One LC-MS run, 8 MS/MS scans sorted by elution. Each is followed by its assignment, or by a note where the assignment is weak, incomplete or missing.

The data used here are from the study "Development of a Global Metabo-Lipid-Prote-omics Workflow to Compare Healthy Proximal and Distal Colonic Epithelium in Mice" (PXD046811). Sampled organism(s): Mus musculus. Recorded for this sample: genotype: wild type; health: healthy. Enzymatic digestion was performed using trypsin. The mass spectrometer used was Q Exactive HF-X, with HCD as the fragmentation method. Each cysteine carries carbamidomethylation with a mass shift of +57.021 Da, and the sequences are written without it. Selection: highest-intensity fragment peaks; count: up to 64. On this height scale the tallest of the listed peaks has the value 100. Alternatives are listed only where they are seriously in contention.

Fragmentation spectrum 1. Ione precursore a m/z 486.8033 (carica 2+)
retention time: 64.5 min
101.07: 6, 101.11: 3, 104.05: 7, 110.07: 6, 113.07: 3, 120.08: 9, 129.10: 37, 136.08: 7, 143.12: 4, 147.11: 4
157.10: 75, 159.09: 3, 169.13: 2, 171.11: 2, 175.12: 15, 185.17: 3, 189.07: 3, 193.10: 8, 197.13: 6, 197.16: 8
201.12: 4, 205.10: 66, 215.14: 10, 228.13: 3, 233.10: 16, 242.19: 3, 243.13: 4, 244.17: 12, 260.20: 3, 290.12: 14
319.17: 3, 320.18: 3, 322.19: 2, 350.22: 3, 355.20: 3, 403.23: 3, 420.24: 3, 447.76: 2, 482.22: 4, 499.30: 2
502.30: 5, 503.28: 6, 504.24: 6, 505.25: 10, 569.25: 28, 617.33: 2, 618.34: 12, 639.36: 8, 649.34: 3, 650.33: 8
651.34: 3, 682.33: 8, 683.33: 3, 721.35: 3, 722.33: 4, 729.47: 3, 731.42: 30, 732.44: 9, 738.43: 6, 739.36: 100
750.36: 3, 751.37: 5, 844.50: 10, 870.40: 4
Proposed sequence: KILLWSGR
Conf.: 0.90
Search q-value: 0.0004
Stretches of unproven order: S6-G7
Peak labels: 731.42 y6; 175.12 y1; 618.34 y5; 844.50 y7; 505.25 y4; 242.19 b2; 319.17 y3; 101.11 a1; 159.09 imm(W)

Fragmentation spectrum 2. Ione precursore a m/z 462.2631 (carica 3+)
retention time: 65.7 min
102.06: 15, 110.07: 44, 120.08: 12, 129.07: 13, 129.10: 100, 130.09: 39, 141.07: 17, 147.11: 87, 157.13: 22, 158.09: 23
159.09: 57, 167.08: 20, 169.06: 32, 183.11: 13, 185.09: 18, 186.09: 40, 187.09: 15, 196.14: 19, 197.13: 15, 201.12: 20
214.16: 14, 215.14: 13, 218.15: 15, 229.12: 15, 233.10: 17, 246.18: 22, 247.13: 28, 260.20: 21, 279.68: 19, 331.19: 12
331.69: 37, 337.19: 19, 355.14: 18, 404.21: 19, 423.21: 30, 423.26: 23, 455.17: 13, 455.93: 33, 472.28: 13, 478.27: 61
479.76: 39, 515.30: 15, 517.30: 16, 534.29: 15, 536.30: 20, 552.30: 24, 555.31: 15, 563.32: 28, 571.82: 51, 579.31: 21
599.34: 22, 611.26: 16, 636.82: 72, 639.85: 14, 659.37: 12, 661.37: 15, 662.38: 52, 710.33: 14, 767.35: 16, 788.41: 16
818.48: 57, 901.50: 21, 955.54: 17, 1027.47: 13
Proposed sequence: GQVAKLEAALGEAK
Conf.: 0.90
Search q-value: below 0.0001
Stretches of unproven order: G1-Q2, V3-A4, G11-E12
Peak labels: 129.10 y1-18; 147.11 y1; 186.09 b2; 130.09 y1-17; 169.06 b2-17; 158.09 a2; 901.50 y9; 201.12 y2-17; 404.21 y4; 788.41 y8; 517.30 y5; 218.15 y2; 102.06 imm(E); 515.30 y10^2; 659.37 y7

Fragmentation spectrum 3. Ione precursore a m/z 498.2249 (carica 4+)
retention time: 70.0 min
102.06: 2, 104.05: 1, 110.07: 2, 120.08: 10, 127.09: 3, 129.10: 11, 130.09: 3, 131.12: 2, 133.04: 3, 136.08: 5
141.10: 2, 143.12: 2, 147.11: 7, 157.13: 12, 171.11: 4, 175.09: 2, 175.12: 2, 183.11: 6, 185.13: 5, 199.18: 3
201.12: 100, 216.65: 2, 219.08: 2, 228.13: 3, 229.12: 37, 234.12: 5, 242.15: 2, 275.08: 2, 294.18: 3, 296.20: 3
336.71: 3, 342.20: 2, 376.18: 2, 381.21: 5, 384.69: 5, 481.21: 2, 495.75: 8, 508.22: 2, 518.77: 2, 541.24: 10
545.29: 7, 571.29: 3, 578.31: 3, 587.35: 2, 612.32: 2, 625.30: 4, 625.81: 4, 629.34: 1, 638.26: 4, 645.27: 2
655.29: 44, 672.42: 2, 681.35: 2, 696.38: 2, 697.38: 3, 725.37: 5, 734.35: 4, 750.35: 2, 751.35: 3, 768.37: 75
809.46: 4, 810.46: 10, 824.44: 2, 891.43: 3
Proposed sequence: AMKLEDEAFFYHSNCK
Conf.: 0.55
Other candidates: something else (0.45)
Peak labels: 129.10 y1-18; 120.08 imm(F); 147.11 y1; 136.08 imm(Y); 130.09 y1-17; 133.04 imm(C(cam)); 110.07 imm(H); 645.27 y5; 102.06 imm(E); 175.09 a2; 508.22 y4; 104.05 imm(M)
Likely also present: DLLNCSFK, charge 2, m/z 498.75; its peaks: 229.12 b2; 294.18 y2; 342.20 b3; 381.21 y3; 541.24 y4; 655.29 y5; 768.37 y6

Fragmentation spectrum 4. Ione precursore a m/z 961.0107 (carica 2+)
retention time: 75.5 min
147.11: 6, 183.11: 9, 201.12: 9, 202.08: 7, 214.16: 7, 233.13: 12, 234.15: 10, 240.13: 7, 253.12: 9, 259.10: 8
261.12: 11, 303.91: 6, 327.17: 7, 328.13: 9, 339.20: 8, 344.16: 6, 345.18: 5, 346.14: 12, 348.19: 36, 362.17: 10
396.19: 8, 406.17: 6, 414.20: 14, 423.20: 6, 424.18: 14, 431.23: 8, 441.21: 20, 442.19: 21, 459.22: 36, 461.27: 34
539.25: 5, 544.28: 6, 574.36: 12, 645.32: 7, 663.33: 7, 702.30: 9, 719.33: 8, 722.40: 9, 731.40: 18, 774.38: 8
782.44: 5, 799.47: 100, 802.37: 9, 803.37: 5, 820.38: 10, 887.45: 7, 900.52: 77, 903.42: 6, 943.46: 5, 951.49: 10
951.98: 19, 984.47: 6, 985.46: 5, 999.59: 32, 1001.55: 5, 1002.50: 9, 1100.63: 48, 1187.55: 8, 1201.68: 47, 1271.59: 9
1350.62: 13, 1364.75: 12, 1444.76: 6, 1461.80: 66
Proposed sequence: LSGSNPYTTVTPQIINSK selected as M+1
Conf.: 0.90
Stretches of unproven order: L1-S2, G3-S4, P12-Q13
Peak labels: 799.47 y7; 900.52 y8; 1461.80 y13; 1100.63 y10; 1201.68 y11; 348.19 y3; 459.22 b5; 461.27 y4; 999.59 y9; 442.19 b5-17; 441.21 b5-18; 731.40 y13^2; 574.36 y5; 346.14 int(SGSN); 233.13 int(PY-28); 1364.75 y12; 261.12 int(PY); 820.38 b8; 234.15 y2; 362.17 int(PYT); 201.12 b2; 722.40 y13-18^2; 802.37 b8-18; 183.11 b2-18; 1002.50 b10-18; 719.33 b7; 339.20 int(PQI); 431.23 a5; 259.10 int(GSN); 202.08 int(SN); 663.33 int(PYTTVT); 240.13 b3-18; 327.17 b4-18; 344.16 int(PYT-18); 903.42 b9-18; 147.11 y1; 1444.76 y13-17; 782.44 y7-17; 539.25 b6-17; 345.18 b4

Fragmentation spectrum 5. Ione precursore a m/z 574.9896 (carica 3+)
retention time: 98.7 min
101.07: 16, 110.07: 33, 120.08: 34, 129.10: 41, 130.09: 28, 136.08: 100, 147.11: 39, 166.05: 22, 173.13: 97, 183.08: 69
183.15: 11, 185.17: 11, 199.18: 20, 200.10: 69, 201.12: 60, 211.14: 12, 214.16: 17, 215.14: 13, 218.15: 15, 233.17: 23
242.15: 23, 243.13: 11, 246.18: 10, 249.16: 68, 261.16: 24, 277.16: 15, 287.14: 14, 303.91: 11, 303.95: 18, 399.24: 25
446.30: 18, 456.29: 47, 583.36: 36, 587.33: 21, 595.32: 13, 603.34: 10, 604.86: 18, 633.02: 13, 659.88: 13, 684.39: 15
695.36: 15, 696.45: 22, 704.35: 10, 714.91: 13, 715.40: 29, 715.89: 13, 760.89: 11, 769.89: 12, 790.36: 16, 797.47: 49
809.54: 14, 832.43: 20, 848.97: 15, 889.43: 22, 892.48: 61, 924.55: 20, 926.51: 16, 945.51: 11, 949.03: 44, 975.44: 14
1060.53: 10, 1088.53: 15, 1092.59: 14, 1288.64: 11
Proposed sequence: YLQIIFLHYNSIAK
Conf.: 0.99
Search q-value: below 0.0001
Stretches of unproven order: Y1-L2, H8-I12
Peak labels: 136.08 imm(Y); 249.16 a2; 201.12 y2-17; 129.10 y1-18; 147.11 y1; 120.08 imm(F); 110.07 imm(H); 715.40 y12-17^2; 130.09 y1-17; 587.33 b9-18^2; 832.43 y7; 101.07 imm(Q); 218.15 y2; 277.16 b2; 1092.59 y9; 714.91 y12-18^2; 659.88 y11^2; 945.51 y8; 603.34 y10^2
Likely also present: AQSLLSTDREASIDILHSIVK, charge 4, m/z 574.82; its peaks: 200.10 b2; 246.18 y2; 287.14 b3; 446.30 y4; 583.36 y5; 924.55 y8

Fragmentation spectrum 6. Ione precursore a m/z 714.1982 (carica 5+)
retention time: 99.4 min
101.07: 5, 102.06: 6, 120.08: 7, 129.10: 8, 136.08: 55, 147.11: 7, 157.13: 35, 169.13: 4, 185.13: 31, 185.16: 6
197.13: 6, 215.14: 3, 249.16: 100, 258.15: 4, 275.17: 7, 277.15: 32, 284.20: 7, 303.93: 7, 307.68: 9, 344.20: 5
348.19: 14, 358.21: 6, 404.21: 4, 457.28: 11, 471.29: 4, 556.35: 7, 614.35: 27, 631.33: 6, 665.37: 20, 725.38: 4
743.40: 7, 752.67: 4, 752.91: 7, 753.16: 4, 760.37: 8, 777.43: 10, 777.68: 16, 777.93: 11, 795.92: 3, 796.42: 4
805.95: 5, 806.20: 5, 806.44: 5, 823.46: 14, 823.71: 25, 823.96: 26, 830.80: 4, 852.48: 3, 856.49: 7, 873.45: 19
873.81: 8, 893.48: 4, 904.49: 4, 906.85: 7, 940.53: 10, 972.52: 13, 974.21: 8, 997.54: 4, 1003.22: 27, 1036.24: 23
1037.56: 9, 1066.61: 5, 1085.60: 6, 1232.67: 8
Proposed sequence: YIAIVSTTVETKEPEKEIRPALELLEPIEQK
Conf.: 0.99
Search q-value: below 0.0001
Stretches of unproven order: Y1-I2, T11-E13, P14-L24, P27-I28
Peak labels: 249.16 a2; 136.08 imm(Y); 157.13 int(IA-28); 277.15 b2; 185.13 int(IA); 614.35 y5; 1003.22 y26^3; 1036.24 y27^3; 348.19 b3; 940.53 y24^3; 307.68 y5^2; 129.10 y1-18; 974.21 y25^3; 873.81 y22^3; 284.20 int(AIV); 906.85 y23^3; 147.11 y1; 743.40 y6; 275.17 y2; 856.49 y7; 102.06 imm(E); 1085.60 b19-18^2; 1066.61 y18^2; 101.07 imm(Q); 258.15 y2-17; 830.80 y21^3; 404.21 y3; 904.49 b24^3; 725.38 y6-18

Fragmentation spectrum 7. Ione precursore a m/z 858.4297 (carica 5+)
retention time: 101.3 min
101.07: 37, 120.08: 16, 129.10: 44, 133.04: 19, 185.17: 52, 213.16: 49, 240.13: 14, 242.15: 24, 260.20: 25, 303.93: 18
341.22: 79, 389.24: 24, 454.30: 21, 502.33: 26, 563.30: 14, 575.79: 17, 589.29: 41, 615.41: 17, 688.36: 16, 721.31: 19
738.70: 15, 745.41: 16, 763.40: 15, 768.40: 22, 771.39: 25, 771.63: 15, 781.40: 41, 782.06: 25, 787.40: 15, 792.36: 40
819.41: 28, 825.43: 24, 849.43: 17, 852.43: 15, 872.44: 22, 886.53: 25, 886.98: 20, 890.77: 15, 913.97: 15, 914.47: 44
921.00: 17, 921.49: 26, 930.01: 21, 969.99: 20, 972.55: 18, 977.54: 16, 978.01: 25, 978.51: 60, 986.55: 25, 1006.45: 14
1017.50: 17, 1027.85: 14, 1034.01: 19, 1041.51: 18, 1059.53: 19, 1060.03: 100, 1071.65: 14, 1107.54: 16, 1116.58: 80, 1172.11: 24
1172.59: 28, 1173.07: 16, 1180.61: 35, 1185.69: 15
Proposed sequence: HTGPGILSMANAGPNTNGSQFFICTAKTEWLDGKHVVFGK
Conf.: 0.60
Other candidates: something else (0.40)
Peak labels: 129.10 y1-18; 101.07 imm(Q); 986.55 y9; 133.04 imm(C(cam)); 575.79 b12^2; 745.41 b8-18; 120.08 imm(F); 763.40 b8; 563.30 b6; 1027.85 y27^3
Likely also present: IVVHMAHALKPGEFGLASICNGGGGASALLIEKL, charge 4, m/z 858.47; its peaks: 213.16 b2; 260.20 y2; 389.24 y3; 502.33 y4; 615.41 y5; 972.55 b9; 1071.65 y11; 1185.69 y13

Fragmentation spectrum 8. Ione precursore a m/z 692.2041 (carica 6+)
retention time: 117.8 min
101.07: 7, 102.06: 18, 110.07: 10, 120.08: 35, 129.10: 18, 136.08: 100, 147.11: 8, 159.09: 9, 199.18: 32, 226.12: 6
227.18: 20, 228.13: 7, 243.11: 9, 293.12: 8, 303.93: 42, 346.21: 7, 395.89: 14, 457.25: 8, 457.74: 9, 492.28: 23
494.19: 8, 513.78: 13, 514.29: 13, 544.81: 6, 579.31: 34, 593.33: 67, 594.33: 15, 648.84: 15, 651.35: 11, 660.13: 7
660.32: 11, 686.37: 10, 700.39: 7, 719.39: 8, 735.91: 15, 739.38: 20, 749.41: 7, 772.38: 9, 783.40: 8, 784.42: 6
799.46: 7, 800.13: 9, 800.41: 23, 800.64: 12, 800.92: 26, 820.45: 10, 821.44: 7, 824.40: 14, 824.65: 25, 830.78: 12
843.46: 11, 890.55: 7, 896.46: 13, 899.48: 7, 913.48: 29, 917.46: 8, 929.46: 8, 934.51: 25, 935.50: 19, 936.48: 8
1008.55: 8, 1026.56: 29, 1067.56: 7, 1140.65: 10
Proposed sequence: LLFNAGNIANHFFTVPFLKDVVNVYEPQLQHHVAQK
Conf.: 0.60
Other candidates: something else (0.40)
Peak labels: 136.08 imm(Y); 593.33 y10^2; 120.08 imm(F); 199.18 a2; 227.18 b2; 739.38 y12^2; 129.10 y1-18; 102.06 imm(E); 648.84 y11-18^2; 395.89 y10^3; 843.46 b8; 110.07 imm(H); 243.11 int(NAG); 772.38 b14-17^2; 936.48 y16-17^2; 147.11 y1; 719.39 y6; 101.07 imm(Q); 346.21 y3; 821.44 b15-18^2; 544.81 y9^2
Likely also present: FLSHSLVELLNQISPTFK, charge 3, m/z 691.72; its peaks: 492.28 y4; 579.31 y5; 913.48 b8; 1026.56 b9